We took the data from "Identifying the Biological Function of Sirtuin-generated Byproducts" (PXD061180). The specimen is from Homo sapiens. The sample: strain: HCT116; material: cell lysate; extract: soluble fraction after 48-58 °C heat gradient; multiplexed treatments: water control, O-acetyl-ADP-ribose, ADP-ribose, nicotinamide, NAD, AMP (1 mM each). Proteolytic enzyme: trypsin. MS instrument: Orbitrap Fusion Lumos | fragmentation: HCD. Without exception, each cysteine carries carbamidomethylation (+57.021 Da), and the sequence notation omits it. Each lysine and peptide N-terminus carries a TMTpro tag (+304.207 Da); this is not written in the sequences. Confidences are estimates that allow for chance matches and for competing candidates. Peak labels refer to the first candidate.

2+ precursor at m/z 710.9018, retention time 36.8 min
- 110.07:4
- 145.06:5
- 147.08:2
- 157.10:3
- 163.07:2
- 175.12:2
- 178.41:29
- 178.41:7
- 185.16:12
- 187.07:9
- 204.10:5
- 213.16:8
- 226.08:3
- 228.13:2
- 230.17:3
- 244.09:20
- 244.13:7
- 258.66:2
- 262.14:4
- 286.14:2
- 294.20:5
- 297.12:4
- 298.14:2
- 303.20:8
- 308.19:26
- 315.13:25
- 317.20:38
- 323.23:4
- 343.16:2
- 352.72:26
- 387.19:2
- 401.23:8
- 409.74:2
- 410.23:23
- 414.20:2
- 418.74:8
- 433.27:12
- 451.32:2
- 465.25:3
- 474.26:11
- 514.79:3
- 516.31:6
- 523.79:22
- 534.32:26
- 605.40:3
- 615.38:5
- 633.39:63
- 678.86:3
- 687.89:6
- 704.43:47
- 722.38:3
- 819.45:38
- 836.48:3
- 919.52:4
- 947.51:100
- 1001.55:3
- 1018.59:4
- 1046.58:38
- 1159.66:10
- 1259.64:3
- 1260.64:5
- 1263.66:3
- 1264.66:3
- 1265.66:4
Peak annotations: 163.07 y2 +GS, 262.14 y3 +V, 433.27 b1 +Q, 534.32 b2 +T, 633.39 b3 +V, 704.43 b4 +A, 819.45 b5 +D, 947.51 b6 +Q, 1046.58 b7 +V, 1159.66 b8 +L, 145.06 y2-H2O, 244.13 y3-H2O, 516.31 b2-H2O, 615.38 b3-H2O, 605.40 a3, 919.52 a6, 1018.59 a7, 157.10 int VG, 185.16 int VL-CO, 187.07 int AD, 213.16 int VL, 228.13 int QV, 244.09 int DQ, 286.14 int VAD, 315.13 int ADQ, 343.16 int DQV, 387.19 int TVAD, 414.20 int VADQ
Best hit: QTVADQVLVGS (99%)
Elemental formula: C55[13C]7H106N14[15N]2O21; Calculated monoisotopic mass: 1419.7894 Da; Mass error: -0.2 ppm; Explained intensity: 62%; Cleavages seen: 9 of 10; Species: Homo sapiens